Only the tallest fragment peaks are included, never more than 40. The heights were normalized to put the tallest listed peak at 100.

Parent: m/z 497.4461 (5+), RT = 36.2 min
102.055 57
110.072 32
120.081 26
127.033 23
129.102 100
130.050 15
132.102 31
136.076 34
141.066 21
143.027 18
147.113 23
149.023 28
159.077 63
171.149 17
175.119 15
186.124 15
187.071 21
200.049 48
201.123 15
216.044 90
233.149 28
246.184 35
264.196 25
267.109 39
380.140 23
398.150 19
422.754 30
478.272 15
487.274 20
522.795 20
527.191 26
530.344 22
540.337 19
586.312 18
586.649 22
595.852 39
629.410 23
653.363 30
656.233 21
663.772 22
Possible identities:
#1 HEMEEAQERADIAESQVNKLR | almost certain
Calculated monoisotopic mass: 2482.1870 Da; Error: +2.8 ppm; Cleavages seen: 12 of 20; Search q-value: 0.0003; Neutral mass: 2482.194 Da; Residues the ladder does not order: H1-E2, Q7-D11, S15-Q16, N18-L20
Annotated peaks:
102.055 57 imm E
110.072 32 imm H
120.081 26 ?
127.033 23 ?
129.102 100 ?
130.050 15 ?
132.102 31 ?
136.076 34 ?
141.066 21 ?
143.027 18 ?
147.113 23 ?
149.023 28 ?
159.077 63 ?
171.149 17 ?
175.119 15 y1
186.124 15 ?
187.071 21 ?
200.049 48 ?
201.123 15 ?
216.044 90 ?
233.149 28 ?
246.184 35 ?
264.196 25 ?
267.109 39 b2
380.140 23 b3-H2O
398.150 19 b3
422.754 30 y7++
478.272 15 y8-H2O++
487.274 20 y8++
522.795 20 y9++
527.191 26 b4
530.344 22 y4
540.337 19 ?
586.312 18 y15+++
586.649 22 y15+++ 13C
595.852 39 ?
629.410 23 y5
653.363 30 ?
656.233 21 b5
663.772 22 b11++

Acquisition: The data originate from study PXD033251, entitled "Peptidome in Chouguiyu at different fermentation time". Organism(s): Siniperca chuatsi. Experimental condition: material: fermented fish (Chouguiyu); treatment: spontaneous fermentation; time: 8 days fermentation; extract: peptide extract (0.01 M HCl, ethanol deproteinised). The experiment did not involve protease digestion of the sample. Which instrument and fragmentation? Q Exactive HF and HCD.